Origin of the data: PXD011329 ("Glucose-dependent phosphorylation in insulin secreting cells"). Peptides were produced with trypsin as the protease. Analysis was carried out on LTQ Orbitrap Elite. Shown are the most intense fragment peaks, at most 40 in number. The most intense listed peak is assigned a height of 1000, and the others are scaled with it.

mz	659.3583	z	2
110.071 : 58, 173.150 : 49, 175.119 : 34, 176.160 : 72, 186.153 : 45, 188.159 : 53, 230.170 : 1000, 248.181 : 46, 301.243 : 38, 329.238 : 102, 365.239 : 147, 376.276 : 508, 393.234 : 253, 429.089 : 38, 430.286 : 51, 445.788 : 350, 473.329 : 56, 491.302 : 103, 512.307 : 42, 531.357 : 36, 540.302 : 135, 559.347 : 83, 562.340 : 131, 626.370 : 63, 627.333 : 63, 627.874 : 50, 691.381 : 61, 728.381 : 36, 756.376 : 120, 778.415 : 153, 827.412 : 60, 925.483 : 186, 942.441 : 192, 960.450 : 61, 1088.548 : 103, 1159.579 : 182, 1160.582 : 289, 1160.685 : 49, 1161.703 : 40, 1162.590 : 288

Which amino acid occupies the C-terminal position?
K = lysine.

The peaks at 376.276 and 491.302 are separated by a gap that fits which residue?
The peaks are 115.026 apart, matching aspartate (D) with residue mass 115.027.

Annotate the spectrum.
y1 +K[+229.1629] 376.276 | y2 +D 491.302 | y3 +A 562.340 | y4 +E 691.381 | y5 +S 778.415 | y6 +F 925.483 | b1 +[+229.1629]-Y 393.234 | b2 +F 540.302 | b3 +S 627.333 | b4 +E 756.376 | b5 +A 827.412 | b6 +D 942.441 | a1 365.239 | a2 512.307 | a4 728.381 | intact tag 230.170

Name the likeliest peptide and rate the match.
1. [+229.1629]-YFSEADK[+229.1629] | firm

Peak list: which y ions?
y1, y2, y3, y4, y5 and y6.

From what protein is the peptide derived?
Inosine-5'-monophosphate dehydrogenase 2 (Impdh2, E9PU28), residues 430 to 436.

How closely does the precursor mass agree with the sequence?
Against the calculated m/z of 659.3582, the error is +0.2 ppm.

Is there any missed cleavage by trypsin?
The peptide contains none.